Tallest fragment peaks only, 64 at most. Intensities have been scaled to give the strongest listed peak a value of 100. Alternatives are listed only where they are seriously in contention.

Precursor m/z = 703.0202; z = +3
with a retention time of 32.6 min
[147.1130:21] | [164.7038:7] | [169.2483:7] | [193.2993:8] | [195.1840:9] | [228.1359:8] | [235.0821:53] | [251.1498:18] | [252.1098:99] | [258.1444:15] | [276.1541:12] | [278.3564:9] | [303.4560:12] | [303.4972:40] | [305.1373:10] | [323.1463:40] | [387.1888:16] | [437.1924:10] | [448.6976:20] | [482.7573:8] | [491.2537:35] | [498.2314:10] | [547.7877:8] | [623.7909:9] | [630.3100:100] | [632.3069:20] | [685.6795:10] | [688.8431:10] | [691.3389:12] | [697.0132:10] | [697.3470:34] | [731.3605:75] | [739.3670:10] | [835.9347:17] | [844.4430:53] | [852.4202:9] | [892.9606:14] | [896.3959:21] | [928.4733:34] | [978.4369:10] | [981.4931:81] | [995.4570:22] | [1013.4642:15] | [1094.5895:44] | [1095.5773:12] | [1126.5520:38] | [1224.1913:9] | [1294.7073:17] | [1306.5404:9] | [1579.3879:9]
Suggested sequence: NHANSTSTTVLHLTPEQEK 99%
Mods: none
Chemical formula: C88H143N27O33
Calculated monoisotopic mass: 2106.0342 Da
Share of listed intensity explained: 85%
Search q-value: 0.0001
Protein's organism: Drosophila melanogaster
Annotated peaks: y1 147.11; b2-NH3 235.08; internal LH 251.15; b2 252.11; y2-H2O 258.14; y2 276.15; b3-H2O 305.14; b3 323.15; y3-NH3 387.19; b4 437.19; b9-H2O^2+ 448.70; y8^2+ 491.25; b10-H2O^2+ 498.23; y9^2+ 547.79; b12-NH3^2+ 623.79; y5 630.31; b12^2+ 632.31; b13^2+ 688.84; precursor-H2O^3+ 697.01; precursor-NH3^3+ 697.35; y6 731.36; b14^2+ 739.37; y15^2+ 835.93; y7 844.44; b16^2+ 852.42; y16^2+ 892.96; b9-H2O 896.40; y17^2+ 928.47; y8 981.49; b10-H2O 995.46; b10 1013.46; y9 1094.59; b11 1126.55; y11 1294.71

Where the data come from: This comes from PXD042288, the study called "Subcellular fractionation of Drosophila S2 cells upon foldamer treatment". Origin (species): Drosophila melanogaster. Experimental condition: material: cultured cells; medium: Schneider's Drosophila medium; time: 48 h. Peptides were produced with trypsin as the protease. Measured on Q Exactive HF (HCD).